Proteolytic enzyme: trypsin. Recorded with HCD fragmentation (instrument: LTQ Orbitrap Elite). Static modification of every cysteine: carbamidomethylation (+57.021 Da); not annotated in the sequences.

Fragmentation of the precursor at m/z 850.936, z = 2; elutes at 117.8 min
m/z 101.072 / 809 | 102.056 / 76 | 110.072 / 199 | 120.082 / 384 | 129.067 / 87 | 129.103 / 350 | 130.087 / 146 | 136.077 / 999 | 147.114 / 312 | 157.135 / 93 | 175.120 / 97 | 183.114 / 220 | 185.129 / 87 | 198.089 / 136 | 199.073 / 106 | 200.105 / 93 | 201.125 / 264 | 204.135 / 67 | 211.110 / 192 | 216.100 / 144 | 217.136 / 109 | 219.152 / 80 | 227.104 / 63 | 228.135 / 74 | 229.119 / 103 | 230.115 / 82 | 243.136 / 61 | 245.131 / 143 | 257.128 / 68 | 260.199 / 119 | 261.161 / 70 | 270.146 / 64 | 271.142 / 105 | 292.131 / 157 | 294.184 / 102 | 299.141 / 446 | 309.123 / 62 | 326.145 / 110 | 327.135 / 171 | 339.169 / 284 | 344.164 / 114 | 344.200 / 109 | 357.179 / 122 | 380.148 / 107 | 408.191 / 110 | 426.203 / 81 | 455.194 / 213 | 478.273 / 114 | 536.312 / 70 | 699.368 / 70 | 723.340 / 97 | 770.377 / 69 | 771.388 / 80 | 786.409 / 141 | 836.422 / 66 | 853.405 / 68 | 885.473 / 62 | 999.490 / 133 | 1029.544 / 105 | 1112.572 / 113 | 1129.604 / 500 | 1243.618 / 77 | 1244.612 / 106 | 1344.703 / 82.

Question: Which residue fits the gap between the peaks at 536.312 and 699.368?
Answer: The step is 163.056; tyrosine (Y) has residue mass 163.063 and matches it.

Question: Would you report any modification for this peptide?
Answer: None to report.

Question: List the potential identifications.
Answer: EVQSQPFVSYELFK
Certainty: very strong, 99%

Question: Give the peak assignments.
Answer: y1 at 147.11, y2 at 294.18, y4 at 536.31, y5 at 699.37, y6 at 786.41, y7 at 885.47, y9 at 1129.60, y11 at 1344.70, b2 at 229.12, b3 at 357.18, y1-18 at 129.10, y1-17 at 130.09, y9-17 at 1112.57, b2-18 at 211.11, b3-18 at 339.17, b4-18 at 426.20, a1 at 102.06, a2 at 201.13, int(QS-18) at 198.09, int(QS) at 216.10, int(PF-28) at 217.14, int(VQ) at 228.14, int(EL) at 243.14, int(PF) at 245.13, int(LF) at 261.16, int(PFV) at 344.20, int(SYE) at 380.15, int(PFVSYE) at 723.34, immonium Q at 101.07, immonium F at 120.08, immonium Y at 136.08

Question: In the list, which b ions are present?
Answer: b2 and b3.

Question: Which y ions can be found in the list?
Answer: y1, y2, y4, y5, y6, y7, y9 and y11.